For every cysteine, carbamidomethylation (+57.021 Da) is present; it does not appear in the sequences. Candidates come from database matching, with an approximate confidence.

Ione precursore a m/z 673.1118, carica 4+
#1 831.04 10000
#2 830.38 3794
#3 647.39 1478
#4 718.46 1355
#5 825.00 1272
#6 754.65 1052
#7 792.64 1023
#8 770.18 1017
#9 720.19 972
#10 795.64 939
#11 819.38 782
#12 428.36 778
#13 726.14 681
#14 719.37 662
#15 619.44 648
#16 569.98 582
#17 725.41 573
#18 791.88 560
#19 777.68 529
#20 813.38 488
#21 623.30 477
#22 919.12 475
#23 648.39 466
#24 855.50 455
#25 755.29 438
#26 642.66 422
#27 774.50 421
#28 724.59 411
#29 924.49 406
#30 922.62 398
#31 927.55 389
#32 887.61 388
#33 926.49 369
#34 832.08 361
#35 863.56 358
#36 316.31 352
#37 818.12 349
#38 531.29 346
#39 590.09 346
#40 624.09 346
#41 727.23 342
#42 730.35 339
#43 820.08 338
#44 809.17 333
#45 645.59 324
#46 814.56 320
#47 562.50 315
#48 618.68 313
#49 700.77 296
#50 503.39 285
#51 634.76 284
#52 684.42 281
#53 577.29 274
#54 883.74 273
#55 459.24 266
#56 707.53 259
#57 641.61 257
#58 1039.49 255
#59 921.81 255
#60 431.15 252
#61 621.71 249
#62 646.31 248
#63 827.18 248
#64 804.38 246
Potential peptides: {"TVDLSSHLAKVTAEVVLAHAGSGSSPR": 0.99}
Elemental formula: C115H193N35O39; Precursor error: -0.5 ppm; Share of listed intensity explained: 26%; Cleavages seen: 11 of 26; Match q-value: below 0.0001; Protein match: Dolichyl-diphosphooligosaccharide--protein glycosyltransferase subunit 1 (RPN1, A0AAA9TFB6); Location: 134-160; Precursor neutral mass: 2688.418 Da
What each peak is:
316.31	b3
503.39	y5
647.39	y7
648.39	y7+i
718.46	y8
754.65	y23(3+)
770.18	y16(2+)
830.38	y25(3+)
855.50	y9
924.49	b9
926.49	y10
1039.49	y11

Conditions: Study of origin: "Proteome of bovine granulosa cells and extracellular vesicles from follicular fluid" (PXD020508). Species: Bos taurus. Sample details: material: follicular fluid extracellular vesicles; setting: small antral follicles 3-6 mm; extract: SDS-PAGE 10 bands, in-gel trypsin digest. Digestion: trypsin. The instrument was LTQ Orbitrap Velos. Fragments were measured at unit resolution, so match them within 0.5 m/z.